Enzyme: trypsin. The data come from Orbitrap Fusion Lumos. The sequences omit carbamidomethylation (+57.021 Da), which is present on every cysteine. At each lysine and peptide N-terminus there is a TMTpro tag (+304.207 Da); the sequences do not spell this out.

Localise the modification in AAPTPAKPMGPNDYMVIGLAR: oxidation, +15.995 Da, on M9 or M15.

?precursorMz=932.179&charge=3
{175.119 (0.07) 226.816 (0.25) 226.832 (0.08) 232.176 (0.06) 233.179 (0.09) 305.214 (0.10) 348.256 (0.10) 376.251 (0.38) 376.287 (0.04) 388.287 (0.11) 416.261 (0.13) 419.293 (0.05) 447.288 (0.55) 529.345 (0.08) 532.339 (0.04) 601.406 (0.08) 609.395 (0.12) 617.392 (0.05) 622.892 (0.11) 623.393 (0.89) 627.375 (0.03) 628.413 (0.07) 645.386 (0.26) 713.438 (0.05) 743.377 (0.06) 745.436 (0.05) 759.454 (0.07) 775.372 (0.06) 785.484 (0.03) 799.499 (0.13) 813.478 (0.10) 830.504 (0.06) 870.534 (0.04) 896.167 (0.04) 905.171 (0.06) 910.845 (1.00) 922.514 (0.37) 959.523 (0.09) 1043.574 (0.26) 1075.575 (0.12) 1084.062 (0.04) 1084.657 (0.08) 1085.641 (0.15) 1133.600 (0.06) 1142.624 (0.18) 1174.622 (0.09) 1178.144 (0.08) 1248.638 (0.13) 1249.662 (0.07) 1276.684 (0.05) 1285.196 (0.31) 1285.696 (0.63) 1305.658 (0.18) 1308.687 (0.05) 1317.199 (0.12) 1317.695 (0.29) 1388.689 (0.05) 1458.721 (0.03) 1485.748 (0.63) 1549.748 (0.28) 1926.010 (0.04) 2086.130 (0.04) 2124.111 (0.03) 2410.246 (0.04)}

The peptide is AAPTPAKPM(ox)GPNDYMVIGLAR; the site is M9. M9, not M15, is consistent with y8 at 922.514, y11 at 1248.638 and y12 at 1305.658.

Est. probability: 0.99
Annotated peaks: parent-CH4SO^3 (910.845), b7^2 (623.393), y14-CH4SO (1485.748), b2 (447.288), b1 (376.251), y8 (922.514), y14 (1549.748), y17-CH4SO^2 (1043.574), b4 (645.386), y12 (1305.658), y19-CH4SO^2 (1142.624), y4 (416.261), y11 (1248.638), int(PTPAK) (799.499), y17^2 (1075.575), whole tag (305.214), b6 (813.478), a1 (348.256), y19^2 (1174.622), y5 (529.345), y7 (759.454), y1 (175.119), y6 (628.413), y14-CH4SO^2 (743.377), y14^2 (775.372), b16^2 (1133.600), y13-CH4SO (1388.689), a2 (419.293), b9^2 (745.436), a4 (617.392), y17-CH4SO (2086.130), b15^2 (1084.062), a6 (785.484), b4-H2O (627.375)